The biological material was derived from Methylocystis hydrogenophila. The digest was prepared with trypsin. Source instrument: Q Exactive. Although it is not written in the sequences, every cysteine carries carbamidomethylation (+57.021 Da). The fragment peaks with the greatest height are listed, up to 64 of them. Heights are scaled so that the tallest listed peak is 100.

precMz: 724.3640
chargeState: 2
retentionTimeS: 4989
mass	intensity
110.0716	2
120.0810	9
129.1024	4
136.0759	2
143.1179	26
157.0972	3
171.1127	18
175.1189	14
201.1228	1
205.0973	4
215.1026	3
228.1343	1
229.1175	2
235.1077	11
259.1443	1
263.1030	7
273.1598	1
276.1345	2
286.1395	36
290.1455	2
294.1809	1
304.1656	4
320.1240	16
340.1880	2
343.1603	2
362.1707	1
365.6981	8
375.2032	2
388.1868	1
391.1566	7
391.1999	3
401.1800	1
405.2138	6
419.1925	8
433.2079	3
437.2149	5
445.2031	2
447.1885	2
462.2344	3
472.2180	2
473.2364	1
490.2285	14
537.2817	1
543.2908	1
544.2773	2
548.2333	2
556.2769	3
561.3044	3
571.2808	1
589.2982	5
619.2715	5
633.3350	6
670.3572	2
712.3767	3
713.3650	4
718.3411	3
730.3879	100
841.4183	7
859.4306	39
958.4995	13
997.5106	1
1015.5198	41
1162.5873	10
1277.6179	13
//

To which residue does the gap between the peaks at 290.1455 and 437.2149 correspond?
The spacing of 147.0694 matches phenylalanine (F), whose residue mass is 147.0684.

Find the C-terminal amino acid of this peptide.
Residue: arginine (R).

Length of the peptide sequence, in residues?
Residue count: 13.

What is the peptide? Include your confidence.
AVDFGVEPPVFDR - 0.99

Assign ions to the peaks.
- y6, 730.3879
- y9, 1015.5198
- y7, 859.4306
- b3, 286.1395
- a2, 143.1179
- b2, 171.1127
- internal DFG, 320.1240
- b5, 490.2285
- y1, 175.1189
- y11, 1277.6179
- y8, 958.4995
- internal DF-CO, 235.1077
- y10, 1162.5873
- imm. F, 120.0810
- y6^2, 365.6981
- internal VDFG, 419.1925
- internal DF, 263.1030
- y7-H2O, 841.4183
- y5, 633.3350
- a4, 405.2138
- b6, 589.2982
- y3, 437.2149
- internal FGV, 304.1656
- y6-NH3, 713.3650
- internal GV-CO, 129.1024
- internal FG, 205.0973
- b4, 433.2079
- y6-H2O, 712.3767
- internal VD, 215.1026
- a5, 462.2344
- internal GV, 157.0972
- a6, 561.3044
- internal PPVFD, 556.2769
- b7, 718.3411
- internal VE, 229.1175
- y2, 290.1455
- b5-H2O, 472.2180
- y9-H2O, 997.5106
- internal VDF, 362.1707
- internal PPV, 294.1809
- internal VE-CO, 201.1228

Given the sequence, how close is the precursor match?
That is an error of -0.6 ppm, since the calculated m/z is 724.3644.

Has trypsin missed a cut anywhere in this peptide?
Missed cleavages: none.